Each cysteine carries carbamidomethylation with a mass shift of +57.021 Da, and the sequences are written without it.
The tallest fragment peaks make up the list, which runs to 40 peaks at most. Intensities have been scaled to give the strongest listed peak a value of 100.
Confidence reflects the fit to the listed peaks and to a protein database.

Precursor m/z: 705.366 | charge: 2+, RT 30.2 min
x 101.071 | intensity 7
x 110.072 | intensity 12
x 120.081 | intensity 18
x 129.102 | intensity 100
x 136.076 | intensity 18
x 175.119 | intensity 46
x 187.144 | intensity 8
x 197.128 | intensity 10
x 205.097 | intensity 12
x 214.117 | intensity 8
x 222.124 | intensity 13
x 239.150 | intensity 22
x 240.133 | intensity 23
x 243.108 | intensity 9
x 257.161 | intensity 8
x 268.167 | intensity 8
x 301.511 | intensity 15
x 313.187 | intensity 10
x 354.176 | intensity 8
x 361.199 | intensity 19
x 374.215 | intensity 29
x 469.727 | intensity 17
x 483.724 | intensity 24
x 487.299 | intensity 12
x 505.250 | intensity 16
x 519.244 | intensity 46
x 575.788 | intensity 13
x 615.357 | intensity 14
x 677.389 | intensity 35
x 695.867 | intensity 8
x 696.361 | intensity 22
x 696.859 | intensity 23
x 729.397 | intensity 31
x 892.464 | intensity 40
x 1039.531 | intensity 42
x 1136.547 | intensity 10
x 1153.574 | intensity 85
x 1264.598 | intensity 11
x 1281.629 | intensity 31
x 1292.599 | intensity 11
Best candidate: KQNFYNQLAQR (prob. 90%)
Chemical formula: C62H96N20O18 | Monoisotopic mass: 1408.7211 Da | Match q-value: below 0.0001 | Protein match: LLM class F420-dependent oxidoreductase (OGH68_07025, A0ABY6I5U7) | Protein positions: 252-262 | Species: Streptomyces peucetius
Annotation:
x 101.071 | intensity 7 | annotation Q immonium
x 110.072 | intensity 12 | annotation ?
x 120.081 | intensity 18 | annotation F immonium
x 129.102 | intensity 100 | annotation ?
x 136.076 | intensity 18 | annotation Y immonium
x 175.119 | intensity 46 | annotation y1
x 187.144 | intensity 8 | annotation ?
x 197.128 | intensity 10 | annotation ?
x 205.097 | intensity 12 | annotation ?
x 214.117 | intensity 8 | annotation ?
x 222.124 | intensity 13 | annotation ?
x 239.150 | intensity 22 | annotation b2-H2O
x 240.133 | intensity 23 | annotation b2-NH3
x 243.108 | intensity 9 | annotation int(QN)
x 257.161 | intensity 8 | annotation b2
x 268.167 | intensity 8 | annotation ?
x 301.511 | intensity 15 | annotation ?
x 313.187 | intensity 10 | annotation int(QLA)
x 354.176 | intensity 8 | annotation b3-NH3
x 361.199 | intensity 19 | annotation ?
x 374.215 | intensity 29 | annotation y3
x 469.727 | intensity 17 | annotation ?
x 483.724 | intensity 24 | annotation ?
x 487.299 | intensity 12 | annotation y4
x 505.250 | intensity 16 | annotation ?
x 519.244 | intensity 46 | annotation ?
x 575.788 | intensity 13 | annotation ?
x 615.357 | intensity 14 | annotation y5
x 677.389 | intensity 35 | annotation ?
x 695.867 | intensity 8 | annotation ?
x 696.361 | intensity 22 | annotation prec-H2O++
x 696.859 | intensity 23 | annotation prec-NH3++
x 729.397 | intensity 31 | annotation y6
x 892.464 | intensity 40 | annotation y7
x 1039.531 | intensity 42 | annotation y8
x 1136.547 | intensity 10 | annotation y9-NH3
x 1153.574 | intensity 85 | annotation y9
x 1264.598 | intensity 11 | annotation y10-NH3
x 1281.629 | intensity 31 | annotation y10
x 1292.599 | intensity 11 | annotation ?

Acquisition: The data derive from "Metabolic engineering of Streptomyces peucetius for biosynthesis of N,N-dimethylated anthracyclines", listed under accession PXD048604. Sample: Streptomyces peucetius subsp. caesius. Protease for the digest: trypsin. Fragmentation was carried out by HCD, with Q Exactive HF as the instrument.